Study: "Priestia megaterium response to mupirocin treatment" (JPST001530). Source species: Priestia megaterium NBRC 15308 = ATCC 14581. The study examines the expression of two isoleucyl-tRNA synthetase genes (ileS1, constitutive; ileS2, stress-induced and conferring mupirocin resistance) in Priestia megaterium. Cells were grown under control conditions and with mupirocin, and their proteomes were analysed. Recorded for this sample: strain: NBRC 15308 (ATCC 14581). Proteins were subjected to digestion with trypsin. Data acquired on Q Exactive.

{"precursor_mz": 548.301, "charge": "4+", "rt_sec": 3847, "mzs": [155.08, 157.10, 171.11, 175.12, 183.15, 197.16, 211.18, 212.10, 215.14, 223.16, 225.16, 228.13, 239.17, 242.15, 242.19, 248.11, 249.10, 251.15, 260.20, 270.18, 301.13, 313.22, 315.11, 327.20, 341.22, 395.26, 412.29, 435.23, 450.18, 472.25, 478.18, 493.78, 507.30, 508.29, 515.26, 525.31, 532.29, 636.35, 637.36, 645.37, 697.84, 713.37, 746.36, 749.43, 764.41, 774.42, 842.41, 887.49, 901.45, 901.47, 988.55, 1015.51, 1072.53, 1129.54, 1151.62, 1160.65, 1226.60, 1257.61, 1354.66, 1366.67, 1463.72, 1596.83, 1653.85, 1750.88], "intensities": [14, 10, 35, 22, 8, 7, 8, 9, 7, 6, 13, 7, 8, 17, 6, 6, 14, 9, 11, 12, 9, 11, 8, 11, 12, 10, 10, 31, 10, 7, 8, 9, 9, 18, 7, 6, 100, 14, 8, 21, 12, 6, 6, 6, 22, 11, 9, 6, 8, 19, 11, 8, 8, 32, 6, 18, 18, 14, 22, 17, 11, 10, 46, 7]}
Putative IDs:
#1 AVVGLPGGCYLGPRPIDQHIK, 0.99
PTMs: none
Formula: C99H160N28O26S
Theoretical neutral mass: 2189.1779 Da
From protein: UDP-N-acetylglucosamine 1-carboxyvinyltransferase (murA, A0A0B6AHJ7)
Location: 108-128
Protein's organism: Priestia megaterium
Neutral mass: 2189.175 Da
Stretches of unproven order: A1-V2, G8-Y10, G12-D17, Q18-H19, I20-K21
Assignments: 260.20 [y2], 525.31 [y4], 1160.65 [y10], 637.36 [y11++], 1596.83 [y14], 1653.85 [y15], 1750.88 [y16], 171.11 [b2], 270.18 [b3], 327.20 [b4], 507.30 [y4-H2O], 508.29 [y4-NH3], 988.55 [y8-H2O], 242.19 [a3], 212.10 [int. PGG], 315.11 [int. PGGC], 478.18 [int. PGGCY]